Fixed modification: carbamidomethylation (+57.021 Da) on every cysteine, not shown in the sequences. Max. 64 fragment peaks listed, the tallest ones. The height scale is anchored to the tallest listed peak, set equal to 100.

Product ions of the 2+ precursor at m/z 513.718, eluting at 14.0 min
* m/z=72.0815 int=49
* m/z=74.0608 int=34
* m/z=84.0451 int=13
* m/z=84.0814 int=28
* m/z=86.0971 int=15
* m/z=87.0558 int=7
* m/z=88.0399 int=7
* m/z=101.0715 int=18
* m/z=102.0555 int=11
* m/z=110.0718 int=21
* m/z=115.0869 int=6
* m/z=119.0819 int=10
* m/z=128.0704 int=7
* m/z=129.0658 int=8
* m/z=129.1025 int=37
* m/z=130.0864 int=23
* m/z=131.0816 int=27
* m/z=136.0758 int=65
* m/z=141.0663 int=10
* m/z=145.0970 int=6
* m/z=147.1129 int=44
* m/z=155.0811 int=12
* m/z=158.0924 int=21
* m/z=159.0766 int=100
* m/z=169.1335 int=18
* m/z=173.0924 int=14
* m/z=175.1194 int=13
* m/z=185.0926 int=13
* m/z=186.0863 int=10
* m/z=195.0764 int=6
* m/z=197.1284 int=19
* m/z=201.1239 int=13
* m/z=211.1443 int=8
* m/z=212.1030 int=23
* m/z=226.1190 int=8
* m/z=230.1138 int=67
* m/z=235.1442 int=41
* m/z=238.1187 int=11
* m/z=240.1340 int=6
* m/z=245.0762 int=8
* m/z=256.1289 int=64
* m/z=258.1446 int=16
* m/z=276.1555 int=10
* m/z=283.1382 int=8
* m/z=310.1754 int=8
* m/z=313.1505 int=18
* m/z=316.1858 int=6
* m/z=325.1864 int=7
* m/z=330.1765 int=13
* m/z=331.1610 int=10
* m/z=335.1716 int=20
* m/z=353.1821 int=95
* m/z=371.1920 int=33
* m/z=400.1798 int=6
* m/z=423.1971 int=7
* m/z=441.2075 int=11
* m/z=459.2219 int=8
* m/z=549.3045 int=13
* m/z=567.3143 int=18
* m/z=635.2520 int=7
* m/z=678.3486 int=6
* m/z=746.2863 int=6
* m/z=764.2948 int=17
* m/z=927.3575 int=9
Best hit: VYEDEDEK [firm]
Chemical formula: C43H63N9O20 | Matched intensity: 30% | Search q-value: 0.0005 | Residues the ladder does not order: D4-D6
Labelled peaks: {"immonium Y": 136.0758, "immonium V": 72.0815, "y_1": 147.1129, "a_2": 235.1442, "y_1-H2O": 129.1025, "immonium K-NH3": 84.0814, "y_1-NH3": 130.0864, "y_6": 764.2948, "y_2-H2O": 258.1446, "immonium E-H2O": 84.0451, "immonium E": 102.0555, "y_2": 276.1555, "y_7": 927.3575, "y_5": 635.2520, "immonium D": 88.0399, "y_6-H2O": 746.2863}

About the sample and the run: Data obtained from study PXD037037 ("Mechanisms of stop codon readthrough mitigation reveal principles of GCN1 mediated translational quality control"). Species listed for the study: Caenorhabditis elegans and Homo sapiens. For digestion, trypsin was used. Instrument: Q Exactive HF, HCD.